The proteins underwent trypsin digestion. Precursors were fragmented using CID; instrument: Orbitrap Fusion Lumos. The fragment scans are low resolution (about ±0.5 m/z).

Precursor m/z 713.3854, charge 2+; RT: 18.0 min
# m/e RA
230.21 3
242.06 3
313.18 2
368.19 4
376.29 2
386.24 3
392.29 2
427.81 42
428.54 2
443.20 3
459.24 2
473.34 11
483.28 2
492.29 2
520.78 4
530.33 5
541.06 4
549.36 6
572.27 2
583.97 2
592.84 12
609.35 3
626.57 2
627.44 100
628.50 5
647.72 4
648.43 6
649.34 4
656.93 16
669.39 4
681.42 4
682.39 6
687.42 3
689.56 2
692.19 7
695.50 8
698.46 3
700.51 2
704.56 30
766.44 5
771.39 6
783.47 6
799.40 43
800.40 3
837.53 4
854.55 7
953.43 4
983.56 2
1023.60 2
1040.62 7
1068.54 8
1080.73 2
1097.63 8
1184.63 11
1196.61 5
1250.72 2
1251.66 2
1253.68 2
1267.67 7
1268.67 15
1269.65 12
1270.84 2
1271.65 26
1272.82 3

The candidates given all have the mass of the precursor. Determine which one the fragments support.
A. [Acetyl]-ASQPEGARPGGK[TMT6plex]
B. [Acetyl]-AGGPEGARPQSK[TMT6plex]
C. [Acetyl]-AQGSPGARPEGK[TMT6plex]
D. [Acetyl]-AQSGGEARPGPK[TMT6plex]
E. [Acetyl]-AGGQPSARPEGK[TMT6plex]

D, which is [Acetyl]-AQSGGEARPGPK[TMT6plex]. The number of matched b and y ions is 4 for A, 3 for B, 9 for C, 22 for D and 3 for E.

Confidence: 99%
Peak assignments: y4 (627.44), b8 (799.40), y6²⁺ (427.81), prec-H2O²⁺ (704.56), y11²⁺ (656.93), y10²⁺ (592.84), y10 (1184.63), y2 (473.34), y9 (1097.63), y6 (854.55), y8 (1040.62), y9²⁺ (549.36), a8 (771.39), y5 (783.47), y3 (530.33), y5-NH3 (766.44), y4 iso1 (628.50), b10 (953.43), b4-H2O (368.19), y8²⁺ (520.78), y6-NH3 (837.53), b5 (443.20), y4-H2O (609.35), b8 iso1 (800.40), b2 (242.06), b4 (386.24), y7²⁺ (492.29), y7 (983.56), b6 (572.27), y8-NH3 (1023.60), y1 (376.29)